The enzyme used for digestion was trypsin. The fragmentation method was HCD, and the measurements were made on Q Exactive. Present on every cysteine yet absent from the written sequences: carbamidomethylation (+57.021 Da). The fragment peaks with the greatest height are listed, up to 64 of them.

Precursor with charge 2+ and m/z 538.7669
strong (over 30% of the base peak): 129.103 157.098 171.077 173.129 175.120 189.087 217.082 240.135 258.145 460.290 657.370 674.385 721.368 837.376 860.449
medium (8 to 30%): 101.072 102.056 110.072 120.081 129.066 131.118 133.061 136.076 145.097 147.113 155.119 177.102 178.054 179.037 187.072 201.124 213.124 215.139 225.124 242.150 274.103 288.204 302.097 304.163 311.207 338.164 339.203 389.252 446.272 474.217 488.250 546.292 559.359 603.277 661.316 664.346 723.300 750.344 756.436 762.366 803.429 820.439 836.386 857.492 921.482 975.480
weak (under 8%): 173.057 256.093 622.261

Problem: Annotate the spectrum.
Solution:
- 175.12: y1
- 288.20: y2
- 389.25: y3
- 460.29: y4
- 559.36: y5
- 674.39: y6
- 803.43: y7
- 860.45: y8
- 975.48: y9
- 217.08: b2
- 274.10: b3
- 256.09: b3-H2O
- 189.09: a2
- 302.10: internal-DGE
- 102.06: imm(E)

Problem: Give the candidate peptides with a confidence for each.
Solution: TDGEDVATLR
How sure: 99%
Looks chimeric with: GVTVGAM[Oxidation]TGLR, charge 2, m/z 539.29; its peaks: b2 157.10, b3 258.15, y4 446.27, y6 664.35, y7 721.37, y8 820.44, y9 921.48